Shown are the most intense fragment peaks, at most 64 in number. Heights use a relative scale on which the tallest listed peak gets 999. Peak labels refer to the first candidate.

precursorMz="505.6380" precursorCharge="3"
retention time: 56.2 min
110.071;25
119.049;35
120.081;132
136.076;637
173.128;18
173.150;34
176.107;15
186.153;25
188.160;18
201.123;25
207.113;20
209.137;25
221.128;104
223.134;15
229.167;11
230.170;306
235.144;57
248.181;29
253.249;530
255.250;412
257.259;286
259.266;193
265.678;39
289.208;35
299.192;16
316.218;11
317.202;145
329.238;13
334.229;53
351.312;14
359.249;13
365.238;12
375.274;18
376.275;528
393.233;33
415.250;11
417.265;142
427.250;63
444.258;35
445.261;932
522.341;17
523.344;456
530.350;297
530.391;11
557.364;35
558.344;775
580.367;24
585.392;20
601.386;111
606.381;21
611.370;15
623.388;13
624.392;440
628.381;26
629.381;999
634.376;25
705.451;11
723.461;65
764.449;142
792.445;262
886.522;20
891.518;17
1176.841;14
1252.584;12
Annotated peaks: 376.275 is y(1) +K(+229.16), 523.344 is y(2) +F, 624.392 is y(3) +T, 723.461 is y(4) +V, 886.522 is y(5) +Y, 317.202 is b(1) +(+229.16)-S, 445.261 is b(2) +Q, 558.344 is b(3) +I, 629.381 is b(4) +A, 792.445 is b(5) +Y, 891.518 is b(6) +V, 359.249 is y(1)-NH3, 606.381 is y(3)-H2O, 705.451 is y(4)-H2O, 427.250 is b(2)-H2O, 611.370 is b(4)-H2O, 289.208 is a(1), 417.265 is a(2), 530.350 is a(3), 601.386 is a(4), 764.449 is a(5), 173.128 is internal VT-CO, 201.123 is internal VT, 120.081 is immonium F, 136.076 is immonium Y, 230.170 is intact tag
Putative IDs:
1. (+229.16)-SQIAYVTFK(+229.16)	very high, 99%
Calculated mass: 1513.8910 Da; Precursor mass error: +0.8 ppm; Matched intensity: 74%; Bonds covered: 8 of 8; Source protein: RRM domain-containing protein (KIW84_024009, A0A9D4YEH8); Species: Pisum sativum; Precursor neutral mass: 1513.892 Da; Order not shown by the fragments: none

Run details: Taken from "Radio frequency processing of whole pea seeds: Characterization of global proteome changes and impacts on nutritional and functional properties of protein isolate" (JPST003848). Origin (species): Lathyrus oleraceus subsp. oleraceus. Conditions of this sample: material: seed protein isolate. Protease for the digest: trypsin. Spectrometer: Q Exactive.